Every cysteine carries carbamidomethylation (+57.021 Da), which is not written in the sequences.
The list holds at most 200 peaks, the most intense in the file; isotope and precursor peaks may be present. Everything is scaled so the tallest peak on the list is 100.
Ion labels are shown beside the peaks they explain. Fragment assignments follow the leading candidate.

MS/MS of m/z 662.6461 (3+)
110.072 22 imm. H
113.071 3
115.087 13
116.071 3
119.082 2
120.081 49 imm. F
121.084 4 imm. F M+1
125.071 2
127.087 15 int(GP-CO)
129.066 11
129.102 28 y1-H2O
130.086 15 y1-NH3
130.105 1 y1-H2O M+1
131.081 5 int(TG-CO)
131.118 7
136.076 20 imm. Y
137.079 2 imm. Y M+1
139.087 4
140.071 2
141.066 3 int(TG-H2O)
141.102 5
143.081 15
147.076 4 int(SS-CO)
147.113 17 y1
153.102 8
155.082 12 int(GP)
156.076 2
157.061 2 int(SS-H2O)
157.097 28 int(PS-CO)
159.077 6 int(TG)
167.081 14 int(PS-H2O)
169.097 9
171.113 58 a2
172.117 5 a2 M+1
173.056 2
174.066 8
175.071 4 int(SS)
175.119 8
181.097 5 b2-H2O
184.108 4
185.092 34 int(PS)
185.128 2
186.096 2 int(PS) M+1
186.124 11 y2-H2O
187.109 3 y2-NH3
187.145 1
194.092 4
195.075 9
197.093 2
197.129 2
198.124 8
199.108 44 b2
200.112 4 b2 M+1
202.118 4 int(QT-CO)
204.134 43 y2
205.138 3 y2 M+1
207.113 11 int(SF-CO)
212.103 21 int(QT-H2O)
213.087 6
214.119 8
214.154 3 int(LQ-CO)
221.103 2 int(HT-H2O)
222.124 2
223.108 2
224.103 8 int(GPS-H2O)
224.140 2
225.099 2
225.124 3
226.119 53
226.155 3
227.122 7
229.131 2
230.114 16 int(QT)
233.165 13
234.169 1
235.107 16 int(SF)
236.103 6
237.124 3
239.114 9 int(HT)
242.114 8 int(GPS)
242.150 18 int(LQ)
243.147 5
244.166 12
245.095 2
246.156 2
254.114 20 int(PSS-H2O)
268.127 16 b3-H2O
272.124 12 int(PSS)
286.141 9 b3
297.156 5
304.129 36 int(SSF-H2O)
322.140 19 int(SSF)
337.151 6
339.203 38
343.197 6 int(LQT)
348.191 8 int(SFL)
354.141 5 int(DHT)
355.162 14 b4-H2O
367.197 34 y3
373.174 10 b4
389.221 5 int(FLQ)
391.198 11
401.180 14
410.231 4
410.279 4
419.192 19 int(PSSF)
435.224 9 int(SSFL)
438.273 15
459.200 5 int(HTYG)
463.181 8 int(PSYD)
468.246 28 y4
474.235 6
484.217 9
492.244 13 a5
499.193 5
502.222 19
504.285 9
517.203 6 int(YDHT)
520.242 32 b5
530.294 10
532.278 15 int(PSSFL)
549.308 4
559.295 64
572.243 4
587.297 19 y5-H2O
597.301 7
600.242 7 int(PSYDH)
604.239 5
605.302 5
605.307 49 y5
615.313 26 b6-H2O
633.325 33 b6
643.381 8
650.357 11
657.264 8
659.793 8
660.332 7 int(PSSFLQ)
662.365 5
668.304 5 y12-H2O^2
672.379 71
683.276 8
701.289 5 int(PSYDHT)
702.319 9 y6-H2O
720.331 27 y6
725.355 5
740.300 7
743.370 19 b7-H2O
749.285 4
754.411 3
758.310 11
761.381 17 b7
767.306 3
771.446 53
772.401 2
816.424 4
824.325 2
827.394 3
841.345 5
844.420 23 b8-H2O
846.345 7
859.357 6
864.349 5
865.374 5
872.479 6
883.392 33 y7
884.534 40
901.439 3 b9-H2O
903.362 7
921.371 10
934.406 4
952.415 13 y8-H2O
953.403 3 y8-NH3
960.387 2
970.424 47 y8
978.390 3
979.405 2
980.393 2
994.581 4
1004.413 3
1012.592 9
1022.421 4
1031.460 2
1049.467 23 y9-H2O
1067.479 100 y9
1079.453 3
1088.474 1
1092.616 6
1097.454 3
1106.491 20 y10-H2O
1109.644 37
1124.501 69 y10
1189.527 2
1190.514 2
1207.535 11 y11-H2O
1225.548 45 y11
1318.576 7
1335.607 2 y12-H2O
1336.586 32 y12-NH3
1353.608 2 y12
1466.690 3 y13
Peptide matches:
1. TPSSFLQTGPSYDHTYGK (confident)
Formula: C89H128N22O30
Theoretical neutral mass: 1984.9167 Da
Intensity explained: 63%
Bonds covered: 16 of 17
Precursor neutral mass: 1984.916 Da

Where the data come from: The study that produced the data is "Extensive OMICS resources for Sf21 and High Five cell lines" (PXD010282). Species in the dataset: Spodoptera frugiperda and Trichoplusia ni. Sample details: strain: Sf21; material: cells; extract: tryptic peptides, high pH reversed-phase prefractionated; method: MaxQuant Andromeda peak list, HCD FTMS. The peptides come from proteins digested with trypsin. The peak lists were processed by MaxQuant, which moves fragments of known charge to their 1+ m/z.